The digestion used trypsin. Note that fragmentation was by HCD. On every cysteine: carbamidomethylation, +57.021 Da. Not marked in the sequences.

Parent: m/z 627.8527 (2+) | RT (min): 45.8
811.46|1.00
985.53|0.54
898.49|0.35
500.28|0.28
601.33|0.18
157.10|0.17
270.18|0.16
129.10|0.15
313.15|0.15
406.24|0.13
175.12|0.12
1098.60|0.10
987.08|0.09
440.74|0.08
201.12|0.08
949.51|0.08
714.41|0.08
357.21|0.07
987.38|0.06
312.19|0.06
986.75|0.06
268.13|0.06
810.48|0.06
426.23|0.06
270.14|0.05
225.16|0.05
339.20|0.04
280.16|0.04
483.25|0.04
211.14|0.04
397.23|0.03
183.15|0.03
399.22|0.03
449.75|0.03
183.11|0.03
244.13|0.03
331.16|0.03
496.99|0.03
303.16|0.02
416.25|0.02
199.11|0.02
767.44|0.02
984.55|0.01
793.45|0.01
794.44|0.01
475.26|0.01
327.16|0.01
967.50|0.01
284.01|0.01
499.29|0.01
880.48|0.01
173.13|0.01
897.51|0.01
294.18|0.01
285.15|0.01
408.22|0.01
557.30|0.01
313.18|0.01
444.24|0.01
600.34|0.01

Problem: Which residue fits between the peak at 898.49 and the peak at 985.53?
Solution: The gap comes to 87.04. The residue that fits is serine (S), residue mass 87.03.

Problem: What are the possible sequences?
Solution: GVLSSPLTPLN[Deamidated]R
Match probability: 99%

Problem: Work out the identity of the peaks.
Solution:
mz,ion
175.12,y1
500.28,y4
601.33,y5
714.41,y6
811.46,y7
406.24,y7++
898.49,y8
449.75,y8++
985.53,y9
1098.60,y10
157.10,b2
270.18,b3
357.21,b4
444.24,b5
483.25,y4-NH3
793.45,y7-H2O
794.44,y7-NH3
397.23,y7-H2O++
880.48,y8-H2O
440.74,y8-H2O++
339.20,b4-H2O
426.23,b5-H2O
129.10,a2
416.25,a5
173.13,int(LS-CO)
183.11,int(LS-H2O)
183.15,int(PL-CO)
199.11,int(TP)
201.12,int(LS)
211.14,int(PL)
294.18,int(PLT-H2O)
312.19,int(PLT)
399.22,int(SPLT)